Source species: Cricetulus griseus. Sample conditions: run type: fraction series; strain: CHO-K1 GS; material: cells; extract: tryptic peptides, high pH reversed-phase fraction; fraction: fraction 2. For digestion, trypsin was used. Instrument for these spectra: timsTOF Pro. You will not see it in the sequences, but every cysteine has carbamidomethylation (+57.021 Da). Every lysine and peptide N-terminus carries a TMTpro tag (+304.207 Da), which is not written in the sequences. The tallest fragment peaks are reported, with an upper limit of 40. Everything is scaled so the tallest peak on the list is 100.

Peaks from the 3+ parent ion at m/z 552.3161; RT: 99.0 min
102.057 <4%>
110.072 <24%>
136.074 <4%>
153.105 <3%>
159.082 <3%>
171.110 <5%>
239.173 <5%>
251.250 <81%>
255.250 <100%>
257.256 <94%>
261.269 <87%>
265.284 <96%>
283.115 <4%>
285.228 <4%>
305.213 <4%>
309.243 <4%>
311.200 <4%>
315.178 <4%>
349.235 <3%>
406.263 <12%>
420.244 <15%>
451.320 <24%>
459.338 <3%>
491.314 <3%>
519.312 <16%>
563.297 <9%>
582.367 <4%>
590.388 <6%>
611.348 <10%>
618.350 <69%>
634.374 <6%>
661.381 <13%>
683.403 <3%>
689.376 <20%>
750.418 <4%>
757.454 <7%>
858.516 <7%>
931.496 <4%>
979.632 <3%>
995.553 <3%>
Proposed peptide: TPDAIELCK 99%
Modifications: only the fixed ones; Elemental formula: C60[13C]14H125N13[15N]4O22S; Precursor error: +0.5 ppm; Bonds covered: 6 of 8; Protein: Acetyl-coenzyme A transporter 1 (Slc33a1, G3H231); Species: Cricetulus griseus; Order taken from the database: P2-D3, I5-E6
Annotation:
102.057 <4%> = ?
110.072 <24%> = ?
136.074 <4%> = ?
153.105 <3%> = ?
159.082 <3%> = ?
171.110 <5%> = ?
239.173 <5%> = ?
251.250 <81%> = ?
255.250 <100%> = ?
257.256 <94%> = ?
261.269 <87%> = ?
265.284 <96%> = ?
283.115 <4%> = ?
285.228 <4%> = ?
305.213 <4%> = cleaved tag
309.243 <4%> = ?
311.200 <4%> = ?
315.178 <4%> = ?
349.235 <3%> = ?
406.263 <12%> = b1
420.244 <15%> = ?
451.320 <24%> = y1
459.338 <3%> = ?
491.314 <3%> = ?
519.312 <16%> = y6++
563.297 <9%> = ?
582.367 <4%> = ?
590.388 <6%> = ?
611.348 <10%> = y2
618.350 <69%> = b3
634.374 <6%> = ?
661.381 <13%> = a4
683.403 <3%> = ?
689.376 <20%> = b4
750.418 <4%> = ?
757.454 <7%> = ?
858.516 <7%> = ?
931.496 <4%> = b6
979.632 <3%> = ?
995.553 <3%> = ?